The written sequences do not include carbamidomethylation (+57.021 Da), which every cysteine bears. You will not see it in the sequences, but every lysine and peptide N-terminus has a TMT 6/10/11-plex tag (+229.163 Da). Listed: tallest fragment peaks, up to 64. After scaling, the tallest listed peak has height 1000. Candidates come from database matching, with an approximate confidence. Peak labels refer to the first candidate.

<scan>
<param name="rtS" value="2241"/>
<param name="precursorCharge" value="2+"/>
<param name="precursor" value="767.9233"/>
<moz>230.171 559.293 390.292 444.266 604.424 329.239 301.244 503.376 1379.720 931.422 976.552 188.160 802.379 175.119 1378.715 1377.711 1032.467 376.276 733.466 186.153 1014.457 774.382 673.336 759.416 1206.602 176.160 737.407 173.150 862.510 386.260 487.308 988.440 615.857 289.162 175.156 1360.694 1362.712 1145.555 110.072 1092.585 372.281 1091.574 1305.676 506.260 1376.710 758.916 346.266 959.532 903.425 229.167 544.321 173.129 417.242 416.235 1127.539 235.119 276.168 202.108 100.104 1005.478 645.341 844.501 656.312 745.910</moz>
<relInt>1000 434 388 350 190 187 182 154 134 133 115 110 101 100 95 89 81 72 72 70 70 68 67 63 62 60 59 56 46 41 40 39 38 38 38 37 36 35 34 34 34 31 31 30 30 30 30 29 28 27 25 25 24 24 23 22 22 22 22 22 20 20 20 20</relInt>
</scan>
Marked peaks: no ion series assigned
Putative IDs: unassigned
Precursor neutral mass: 1533.832 Da

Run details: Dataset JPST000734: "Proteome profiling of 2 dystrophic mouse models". The sample analysed here came from Mus musculus. Experimental condition: strain: C57BL/6 background; material: tibialis anterior muscle; health: mixed: healthy and Duchenne muscular dystrophy models; multiplexed genotypes: wild type, mdx, mdx52 (3 mice each); fraction: IEF fraction 37. enzyme=trypsin. Mass spectrometer: Q Exactive. Fragmentation method: HCD.